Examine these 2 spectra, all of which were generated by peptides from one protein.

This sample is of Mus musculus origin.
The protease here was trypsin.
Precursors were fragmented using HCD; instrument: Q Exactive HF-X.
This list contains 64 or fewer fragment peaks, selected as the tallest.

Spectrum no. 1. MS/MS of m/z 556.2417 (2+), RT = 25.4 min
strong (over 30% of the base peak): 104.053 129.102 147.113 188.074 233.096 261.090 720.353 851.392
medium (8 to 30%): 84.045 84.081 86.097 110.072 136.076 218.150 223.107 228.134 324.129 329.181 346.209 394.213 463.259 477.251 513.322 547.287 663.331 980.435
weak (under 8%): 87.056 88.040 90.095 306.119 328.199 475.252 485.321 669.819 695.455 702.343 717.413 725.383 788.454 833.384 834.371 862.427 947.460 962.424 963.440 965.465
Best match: MEMGSTEQAK 0.99
Labelled peaks: 84.045 imm E-H2O, 84.081 imm K-NH3, 104.053 imm M, 129.102 y1-H2O, 147.113 y1, 218.150 y2, 233.096 a2, 261.090 b2, 328.199 y3-H2O, 329.181 y3-NH3, 346.209 y3, 475.252 y4, 663.331 y6, 702.343 y7-H2O, 720.353 y7, 833.384 y8-H2O, 834.371 y8-NH3, 851.392 y8, 962.424 y9-H2O, 980.435 y9

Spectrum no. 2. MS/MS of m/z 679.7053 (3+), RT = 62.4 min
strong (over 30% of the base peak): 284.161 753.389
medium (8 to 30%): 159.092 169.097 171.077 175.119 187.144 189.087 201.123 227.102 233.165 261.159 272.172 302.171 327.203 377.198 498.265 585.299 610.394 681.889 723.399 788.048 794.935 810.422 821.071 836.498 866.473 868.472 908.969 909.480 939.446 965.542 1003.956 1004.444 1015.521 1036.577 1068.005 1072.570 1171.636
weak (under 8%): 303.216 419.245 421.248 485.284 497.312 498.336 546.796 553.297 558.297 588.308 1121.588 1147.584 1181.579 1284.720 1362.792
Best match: STLFPEPTKAVLPASPEPR 0.99
Labelled peaks: 169.097 int(PA), 171.077 b2-H2O, 175.119 y1, 189.087 b2, 227.102 int(PE), 233.165 int(LF-CO), 261.159 int(LF), 272.172 y2, 284.161 b3-H2O, 302.171 b3, 327.203 int(PTK), 377.198 y7++, 497.312 int(PTKAV), 498.265 y4, 553.297 int(PEPTK), 585.299 y5, 610.394 int(PTKAVL), 681.889 y13++, 753.389 y7, 794.935 y15++, 866.473 y8, 868.472 y16++, 965.542 y9, 1036.577 y10, 1072.570 b10, 1171.636 b11, 1284.720 b12

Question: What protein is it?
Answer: Chromosome alignment-maintaining phosphoprotein 1 (Champ1, Q8K327).

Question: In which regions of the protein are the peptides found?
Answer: STLFPEPTKAVLPASPEPR (518-536), MEMGSTEQAK (661-670).

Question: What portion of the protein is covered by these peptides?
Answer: 29 of the 802 residues, or 4%.